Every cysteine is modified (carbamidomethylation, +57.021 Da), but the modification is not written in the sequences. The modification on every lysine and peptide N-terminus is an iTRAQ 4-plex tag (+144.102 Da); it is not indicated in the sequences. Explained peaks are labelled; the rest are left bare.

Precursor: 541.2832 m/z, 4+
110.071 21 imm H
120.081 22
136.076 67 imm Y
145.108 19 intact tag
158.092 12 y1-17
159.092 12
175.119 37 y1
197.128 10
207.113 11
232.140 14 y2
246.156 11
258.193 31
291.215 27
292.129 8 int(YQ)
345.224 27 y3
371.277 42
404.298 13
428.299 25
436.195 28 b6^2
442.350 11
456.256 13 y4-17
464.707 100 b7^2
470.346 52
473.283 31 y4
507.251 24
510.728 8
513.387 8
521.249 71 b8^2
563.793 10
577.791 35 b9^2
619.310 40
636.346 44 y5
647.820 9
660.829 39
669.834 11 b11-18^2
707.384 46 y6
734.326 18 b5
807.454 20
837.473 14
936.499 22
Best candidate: CVNSEHGLLTTVAYQLGR
Confidence: high, 99%
Mods: only the fixed ones; Formula: C90[13C]3H152N27[15N]O29S; Calculated mass: 2161.1072 Da; Precursor error: -1.6 ppm; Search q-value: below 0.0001; Source protein: glycerol kinase (Gykl1, Q8C635); Location: 293-310; Neutral mass: 2161.104 Da

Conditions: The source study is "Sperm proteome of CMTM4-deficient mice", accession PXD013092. Species: Mus musculus. Conditions of this sample: material: sperm; itraq mix: Cmtm4 knockout and wild type. Proteins were digested with trypsin. The instrument in this experiment was Q Exactive.